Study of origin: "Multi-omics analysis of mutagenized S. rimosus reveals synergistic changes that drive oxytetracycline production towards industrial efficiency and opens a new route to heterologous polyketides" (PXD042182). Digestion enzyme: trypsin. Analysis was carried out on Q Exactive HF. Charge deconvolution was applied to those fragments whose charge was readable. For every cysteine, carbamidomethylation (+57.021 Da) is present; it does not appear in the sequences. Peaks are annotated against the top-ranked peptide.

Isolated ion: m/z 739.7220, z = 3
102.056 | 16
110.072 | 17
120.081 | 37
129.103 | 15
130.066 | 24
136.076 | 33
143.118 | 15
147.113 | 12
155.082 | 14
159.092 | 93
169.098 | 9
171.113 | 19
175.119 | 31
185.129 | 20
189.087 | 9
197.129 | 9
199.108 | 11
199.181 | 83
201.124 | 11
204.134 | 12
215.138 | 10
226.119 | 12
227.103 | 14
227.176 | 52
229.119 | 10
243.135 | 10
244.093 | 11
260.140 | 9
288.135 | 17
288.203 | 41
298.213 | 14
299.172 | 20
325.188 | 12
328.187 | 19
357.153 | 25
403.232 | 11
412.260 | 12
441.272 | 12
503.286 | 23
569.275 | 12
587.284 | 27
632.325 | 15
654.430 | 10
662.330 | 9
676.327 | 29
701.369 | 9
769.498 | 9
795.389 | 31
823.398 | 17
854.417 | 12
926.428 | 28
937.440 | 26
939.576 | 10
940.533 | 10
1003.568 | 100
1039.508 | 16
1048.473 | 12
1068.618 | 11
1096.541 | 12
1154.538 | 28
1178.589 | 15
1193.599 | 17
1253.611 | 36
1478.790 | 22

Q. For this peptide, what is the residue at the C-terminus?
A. Arginine, R.

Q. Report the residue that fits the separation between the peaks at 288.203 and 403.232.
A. A gap of 115.029 fits aspartate (D), residue mass 115.027.

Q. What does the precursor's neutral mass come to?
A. Applying (m/z − 1.00728) × 3 yields 2216.144 Da.

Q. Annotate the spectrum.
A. 175.119 is y1, 288.203 is y2, 403.232 is y3, 676.327 is y6, 823.398 is y7, 937.440 is y8, 1178.589 is y10, 171.113 is b2, 299.172 is b3, 412.260 is b4, 1048.473 is y9-NH3, 143.118 is a2, 298.213 is internal LIA, 102.056 is imm(E), 120.081 is imm(F)

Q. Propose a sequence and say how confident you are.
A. VAQLIATNEVLQNFSADDLR (prob. 99%)

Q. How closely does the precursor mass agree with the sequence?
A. The m/z should be 739.7218 in theory, so the error is +0.2 ppm.